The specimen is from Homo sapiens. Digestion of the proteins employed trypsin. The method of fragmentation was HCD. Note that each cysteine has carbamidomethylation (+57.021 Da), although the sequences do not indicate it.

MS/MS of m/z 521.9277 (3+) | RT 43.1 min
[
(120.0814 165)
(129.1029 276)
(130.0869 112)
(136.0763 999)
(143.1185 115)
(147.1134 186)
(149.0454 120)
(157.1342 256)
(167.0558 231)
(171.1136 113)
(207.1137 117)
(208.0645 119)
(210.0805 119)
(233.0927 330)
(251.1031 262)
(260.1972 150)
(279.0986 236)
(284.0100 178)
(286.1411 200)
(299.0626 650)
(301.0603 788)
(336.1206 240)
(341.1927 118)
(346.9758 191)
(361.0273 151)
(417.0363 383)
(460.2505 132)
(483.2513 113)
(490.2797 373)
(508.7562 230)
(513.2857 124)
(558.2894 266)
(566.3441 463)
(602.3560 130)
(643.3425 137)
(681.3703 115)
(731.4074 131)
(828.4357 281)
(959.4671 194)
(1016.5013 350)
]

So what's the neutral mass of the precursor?
Applying (m/z − 1.00728) × 3 yields 1562.761 Da.

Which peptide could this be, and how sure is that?
#1 YDGLVGMFDPKGHK (99%)

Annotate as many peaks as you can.
- 120.0814: imm F
- 129.1029: y1-H2O+
- 130.0869: y1-NH3+
- 136.0763: imm Y
- 143.1185: int. GL-CO
- 147.1134: y1+
- 171.1136: int. GL
- 251.1031: a2+
- 279.0986: b2+
- 286.1411: int. DGL
- 336.1206: b3+
- 341.1927: y3+
- 508.7562: y9++
- 558.2894: y10++
- 566.3441: y5+
- 643.3425: y12++
- 681.3703: y6+
- 828.4357: y7+
- 1016.5013: y9+

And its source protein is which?
Histidine--tRNA ligase, mitochondrial (HARS2, P49590), residues 364 to 377.

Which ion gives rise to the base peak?
The signal at m/z 136.0763 corresponds to imm Y, namely the immonium ion of tyrosine.